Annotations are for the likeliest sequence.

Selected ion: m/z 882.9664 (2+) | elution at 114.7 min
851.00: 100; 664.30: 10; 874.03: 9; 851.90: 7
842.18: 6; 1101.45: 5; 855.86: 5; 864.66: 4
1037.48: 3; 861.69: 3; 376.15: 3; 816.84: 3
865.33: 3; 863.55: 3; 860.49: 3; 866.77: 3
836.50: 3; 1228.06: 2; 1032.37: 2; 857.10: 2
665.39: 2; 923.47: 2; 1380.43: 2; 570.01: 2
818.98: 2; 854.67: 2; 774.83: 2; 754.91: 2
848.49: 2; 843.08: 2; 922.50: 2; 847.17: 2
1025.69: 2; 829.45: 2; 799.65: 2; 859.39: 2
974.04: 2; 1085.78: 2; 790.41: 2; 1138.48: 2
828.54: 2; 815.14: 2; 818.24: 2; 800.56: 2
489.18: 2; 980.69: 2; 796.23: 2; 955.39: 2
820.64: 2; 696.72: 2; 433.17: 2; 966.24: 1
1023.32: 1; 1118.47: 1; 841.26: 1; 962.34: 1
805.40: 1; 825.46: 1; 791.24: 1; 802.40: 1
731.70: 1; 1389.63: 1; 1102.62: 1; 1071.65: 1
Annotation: 376.15 (y(1)), 1101.45 (y(7)), 664.30 (b(4)), 874.03 (p-H2O^2), 665.39 (b(4)+i), 1102.62 (y(7)+i)
Putative peptide: (tmt)-ATFDNM(ox)TSYLK(tmt) (prob. 50%); alternatively (tmt)-ANNAQNMERMK(tmt) (prob. 10%)
Precursor neutral mass: 1763.918 Da

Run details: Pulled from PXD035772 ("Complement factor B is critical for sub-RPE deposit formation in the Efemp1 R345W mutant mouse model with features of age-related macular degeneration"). Sample from Mus musculus. Proteins were proteolysed with trypsin. Recorded with CID fragmentation (instrument: Orbitrap Fusion Lumos). Fragments were measured at unit resolution, so match them within 0.5 m/z.